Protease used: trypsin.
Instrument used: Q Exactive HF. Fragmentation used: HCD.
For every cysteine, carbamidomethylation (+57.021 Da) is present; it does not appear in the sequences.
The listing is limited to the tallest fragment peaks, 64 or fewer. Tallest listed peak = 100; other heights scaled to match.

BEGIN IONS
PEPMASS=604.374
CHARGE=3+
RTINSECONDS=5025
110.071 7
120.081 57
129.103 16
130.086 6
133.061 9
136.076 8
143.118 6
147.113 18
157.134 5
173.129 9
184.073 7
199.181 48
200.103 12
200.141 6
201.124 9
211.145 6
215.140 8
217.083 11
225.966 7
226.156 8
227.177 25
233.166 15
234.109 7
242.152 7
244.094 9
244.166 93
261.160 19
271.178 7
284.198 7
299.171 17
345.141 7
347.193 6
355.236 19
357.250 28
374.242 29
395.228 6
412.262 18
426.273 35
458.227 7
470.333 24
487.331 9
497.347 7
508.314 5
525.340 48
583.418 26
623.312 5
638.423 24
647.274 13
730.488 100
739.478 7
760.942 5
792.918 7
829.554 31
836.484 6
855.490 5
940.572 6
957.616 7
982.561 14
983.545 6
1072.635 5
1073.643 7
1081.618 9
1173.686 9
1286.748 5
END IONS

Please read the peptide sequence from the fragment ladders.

Given a precursor m/z of 604.374 and a charge of 3+, the neutral mass equals 1810.100 Da.

y ions in order from the C-terminus, measured from water plus a proton (19.018):
y1 147.113: +128.095 = K
y2 244.166: +97.053 = P
y3 357.250: +113.084 = L/I
y4 470.333: +113.083 = L/I
y5 583.418: +113.085 = L/I
y6 730.488: +147.070 = F
y7 829.554: +99.066 = V
y8 957.616: +128.062 = Q
y9 1072.635: +115.019 = D
y10 1173.686: +101.051 = T
Gap from the last y ion to MH+: 637.42 = an open gap

b series, reading in from the N-terminus, initial value a proton (1.007):
b2 227.177: +226.170 = a gap consistent with L/I + L/I
b3 355.236: +128.059 = Q
b4 426.273: +71.037 = A
b5 525.340: +99.067 = V
b6 638.423: +113.083 = L/I
b7 739.478: +101.055 = T
b9 982.561: +243.083 = a gap that fits D + Q, or E + N, or G + W (order open)
b10 1081.618: +99.057 = V

Partial sequence: [226.170 Da]QAVLTDQVFLLLPK. Read L as L or I.

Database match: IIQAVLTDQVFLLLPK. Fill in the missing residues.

226.170: II, 226.168 by calculation
Peptide mass: 1810.097 Da (calculated).

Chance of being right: 0.99
Matched peaks:
ion	m/z
y6	730.488
y2	244.166
imm F	120.081
a2	199.181
b5	525.340
b4	426.273
y7	829.554
int(FLL)	374.242
y3	357.250
y5	583.418
b2	227.177
y4	470.333
b6	638.423
int(FL)	261.160
b3	355.236
y1	147.113
int(QAV)	299.171
y1-H2O	129.103
int(FL-CO)	233.166
b9	982.561
int(QA)	200.103
int(TD)	217.083
b10	1081.618
int(DQ)	244.094
y10	1173.686
int(FLLL)	487.331
int(LT)	215.140
y2-H2O	226.156
y8	957.616
int(IQ)	242.152
y9 M+1	1073.643
b7	739.478
int(TDQ)	345.141
int(LTDQ)	458.227
a5	497.347
int(AVL)	284.198
int(LP)	211.145
b8-H2O	836.484
y1-NH3	130.086
y9	1072.635
b5-NH3	508.314